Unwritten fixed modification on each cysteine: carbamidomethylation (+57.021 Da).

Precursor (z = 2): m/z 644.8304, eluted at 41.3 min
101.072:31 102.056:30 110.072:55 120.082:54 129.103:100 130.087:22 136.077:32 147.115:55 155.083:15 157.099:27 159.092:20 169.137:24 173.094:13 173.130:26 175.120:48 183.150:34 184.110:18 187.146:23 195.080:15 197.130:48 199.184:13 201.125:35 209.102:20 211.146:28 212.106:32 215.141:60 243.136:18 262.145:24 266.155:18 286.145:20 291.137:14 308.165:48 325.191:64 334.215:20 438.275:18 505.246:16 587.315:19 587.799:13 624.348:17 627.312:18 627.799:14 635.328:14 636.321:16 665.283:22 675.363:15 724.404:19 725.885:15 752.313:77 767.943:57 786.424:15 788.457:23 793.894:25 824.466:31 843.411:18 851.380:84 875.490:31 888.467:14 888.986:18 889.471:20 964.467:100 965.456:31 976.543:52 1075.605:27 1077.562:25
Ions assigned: 964.467 is y8, 129.103 is y1-H2O, 851.380 is y7, 752.313 is y6, 325.191 is b3, 147.115 is y1, 308.165 is b3-NH3, 212.106 is b2, 1077.562 is y9, 262.145 is y2, 665.283 is y5, 130.087 is y1-NH3, 159.092 is imm W, 438.275 is b4, 184.110 is a2, 505.246 is y4, 636.321 is p-NH3(2+), 195.080 is b2-NH3, 587.799 is y10(2+)
Rank 1: NPIIVSCGWDK (confident, 99%)
Formula: C57H89N15O17S
Error: +14.0 ppm
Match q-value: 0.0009
Protein: Small ribosomal subunit protein RACK1 (RACK1, P63244)
Taxon: Homo sapiens
Measured neutral mass: 1287.646 Da
Peptide ends: one end was not made by the enzyme

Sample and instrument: The analysed material came from Homo sapiens. Conditions of this sample: strain: HK-2; material: cells. Peptides were generated by digestion with trypsin. Acquired on Q Exactive with HCD.